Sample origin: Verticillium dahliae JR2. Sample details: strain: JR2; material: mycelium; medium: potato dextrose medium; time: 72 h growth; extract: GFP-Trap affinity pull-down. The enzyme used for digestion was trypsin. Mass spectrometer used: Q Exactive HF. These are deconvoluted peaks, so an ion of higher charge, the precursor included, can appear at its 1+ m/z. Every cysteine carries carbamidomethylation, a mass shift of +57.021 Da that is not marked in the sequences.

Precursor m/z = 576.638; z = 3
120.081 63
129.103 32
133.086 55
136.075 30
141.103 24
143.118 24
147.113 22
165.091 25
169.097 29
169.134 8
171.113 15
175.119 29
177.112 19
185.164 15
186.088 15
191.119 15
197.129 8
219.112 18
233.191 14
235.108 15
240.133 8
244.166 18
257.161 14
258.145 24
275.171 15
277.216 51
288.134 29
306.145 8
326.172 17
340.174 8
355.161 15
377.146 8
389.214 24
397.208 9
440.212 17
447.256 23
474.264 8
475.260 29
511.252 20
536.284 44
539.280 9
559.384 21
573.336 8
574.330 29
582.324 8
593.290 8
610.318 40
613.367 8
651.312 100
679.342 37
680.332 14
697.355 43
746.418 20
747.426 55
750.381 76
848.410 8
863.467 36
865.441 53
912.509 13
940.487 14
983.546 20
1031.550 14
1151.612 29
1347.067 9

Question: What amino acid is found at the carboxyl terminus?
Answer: Lysine, K.

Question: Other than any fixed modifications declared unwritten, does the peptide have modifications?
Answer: None.

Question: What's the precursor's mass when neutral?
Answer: 1726.892 Da, the result of (m/z minus 1.00728) times 3.

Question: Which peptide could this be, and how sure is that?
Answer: APVENVSPALVDFNQK
P(correct): 99%
Other candidates: none in contention

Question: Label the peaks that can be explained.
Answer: imm F (120.081), y1-H2O (129.103), a2 (141.103), y1 (147.113), b2 (169.097), internal PV-CO (169.134), internal PV (197.129), y2-H2O (257.161), y2-NH3 (258.145), y2 (275.171), internal PVE (326.172), internal DFN (377.146), y3 (389.214), b4 (397.208), internal PVEN (440.212), b5 (511.252), y4 (536.284), internal PVENV (539.280), a6 (582.324), b6-NH3 (593.290), b6 (610.318), y5 (651.312), b7-H2O (679.342), b7-NH3 (680.332), b7 (697.355), y6 (750.381), b9-NH3 (848.410), y7 (863.467), b9 (865.441), y9 (1031.550)